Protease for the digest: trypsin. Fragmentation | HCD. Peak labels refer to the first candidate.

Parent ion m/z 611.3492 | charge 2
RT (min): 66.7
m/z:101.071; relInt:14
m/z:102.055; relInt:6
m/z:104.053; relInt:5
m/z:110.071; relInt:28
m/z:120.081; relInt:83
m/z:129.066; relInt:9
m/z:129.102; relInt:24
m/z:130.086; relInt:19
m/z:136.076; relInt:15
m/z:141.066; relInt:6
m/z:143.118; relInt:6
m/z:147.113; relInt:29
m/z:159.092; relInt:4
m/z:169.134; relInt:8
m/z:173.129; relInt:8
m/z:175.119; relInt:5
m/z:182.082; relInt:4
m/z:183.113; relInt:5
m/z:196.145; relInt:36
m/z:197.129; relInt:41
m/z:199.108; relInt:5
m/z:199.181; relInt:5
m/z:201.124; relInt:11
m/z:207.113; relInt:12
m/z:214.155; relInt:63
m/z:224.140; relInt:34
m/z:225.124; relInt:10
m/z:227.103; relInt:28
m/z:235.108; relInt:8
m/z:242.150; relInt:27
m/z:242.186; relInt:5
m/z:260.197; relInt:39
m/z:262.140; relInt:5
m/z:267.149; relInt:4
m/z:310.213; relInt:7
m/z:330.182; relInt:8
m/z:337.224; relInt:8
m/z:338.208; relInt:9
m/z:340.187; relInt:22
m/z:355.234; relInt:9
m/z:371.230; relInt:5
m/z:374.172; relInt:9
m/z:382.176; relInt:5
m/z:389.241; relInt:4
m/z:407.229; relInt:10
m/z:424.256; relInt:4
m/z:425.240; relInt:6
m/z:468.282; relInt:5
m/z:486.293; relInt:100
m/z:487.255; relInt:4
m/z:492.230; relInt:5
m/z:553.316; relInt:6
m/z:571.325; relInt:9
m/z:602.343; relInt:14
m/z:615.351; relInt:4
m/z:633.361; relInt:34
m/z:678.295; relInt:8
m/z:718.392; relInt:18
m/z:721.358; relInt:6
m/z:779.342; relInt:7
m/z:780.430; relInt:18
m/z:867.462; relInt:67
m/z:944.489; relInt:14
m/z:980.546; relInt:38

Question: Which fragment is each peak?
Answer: 101.071 is a1 | 102.055 is imm(E) | 120.081 is imm(F) | 129.102 is y1-H2O | 130.086 is y1-NH3 | 147.113 is y1 | 173.129 is int. IS-CO | 183.113 is int. IS-H2O | 199.108 is int. PE-CO | 201.124 is int. IS | 207.113 is int. SF-CO | 214.155 is a2 | 224.140 is b2-H2O | 225.124 is b2-NH3 | 227.103 is int. PE | 235.108 is int. SF | 242.150 is b2 | 242.186 is y2-H2O | 260.197 is y2 | 337.224 is b3-H2O | 338.208 is b3-NH3 | 340.187 is int. PEL | 355.234 is b3 | 371.230 is y3-H2O | 374.172 is int. FPE | 382.176 is int. SFF | 389.241 is y3 | 424.256 is b4-H2O | 425.240 is b4-NH3 | 468.282 is y4-H2O | 486.293 is y4 | 487.255 is int. FPEL | 571.325 is b5-H2O | 602.343 is parent-H2O++ | 615.351 is y5-H2O | 633.361 is y5 | 718.392 is b6-H2O | 780.430 is y6 | 867.462 is y7 | 944.489 is b8-H2O | 980.546 is y8

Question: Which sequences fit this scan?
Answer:
#1 QLISFFPELK (confidence 99%)

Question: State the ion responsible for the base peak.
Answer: Peak m/z 486.293 -> y4: the last 4 residues (PELK), charge 1+.

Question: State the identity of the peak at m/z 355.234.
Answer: You are looking at b3 at m/z 355.234, which corresponds to the first 3 residues (QLI), charge 1+.

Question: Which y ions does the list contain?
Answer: y1, y2, y3, y4, y5, y6, y7 and y8.

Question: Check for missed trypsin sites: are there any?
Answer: The peptide contains none.